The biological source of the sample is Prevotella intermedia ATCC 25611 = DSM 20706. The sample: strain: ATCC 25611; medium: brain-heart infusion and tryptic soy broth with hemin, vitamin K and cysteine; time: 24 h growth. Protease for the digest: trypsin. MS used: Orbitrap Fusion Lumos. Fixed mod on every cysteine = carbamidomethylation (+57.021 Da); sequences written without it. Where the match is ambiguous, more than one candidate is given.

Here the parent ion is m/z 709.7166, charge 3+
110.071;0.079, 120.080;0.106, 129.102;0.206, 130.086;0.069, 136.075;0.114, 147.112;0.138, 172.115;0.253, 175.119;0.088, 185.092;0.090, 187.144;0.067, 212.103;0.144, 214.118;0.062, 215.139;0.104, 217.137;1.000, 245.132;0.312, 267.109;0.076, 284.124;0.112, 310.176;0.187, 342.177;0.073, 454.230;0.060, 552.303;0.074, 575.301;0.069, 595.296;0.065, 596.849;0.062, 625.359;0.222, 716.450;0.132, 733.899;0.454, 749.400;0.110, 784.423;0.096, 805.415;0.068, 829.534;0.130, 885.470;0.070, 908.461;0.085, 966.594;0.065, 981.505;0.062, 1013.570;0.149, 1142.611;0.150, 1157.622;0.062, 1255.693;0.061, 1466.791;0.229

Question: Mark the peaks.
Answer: 147.11: y1 +K, 310.18: y2 +Y, 552.30: y4 +LE, 1013.57: y8, 1142.61: y9 +E, 1255.69: y10 +I, 1466.79: y12 +PN, 733.90: y12²⁺, 784.42: y13²⁺ +T, 885.47: y15²⁺ +TT, 245.13: b2 +MI, 129.10: y1-H2O, 130.09: y1-NH3, 217.14: a2, 187.14: internal LT-CO, 212.10: internal PN, 215.14: internal LT, 136.08: imm. Y

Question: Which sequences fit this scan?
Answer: MILTTTPNIEGYKILEYK
Probability correct: 99%
Another precursor seems to contribute: AVGPEHIMLAILR (2+, m/z 710.41): 175.12: y1, 454.23: b5, 716.45: y6, 829.53: y7, 966.59: y8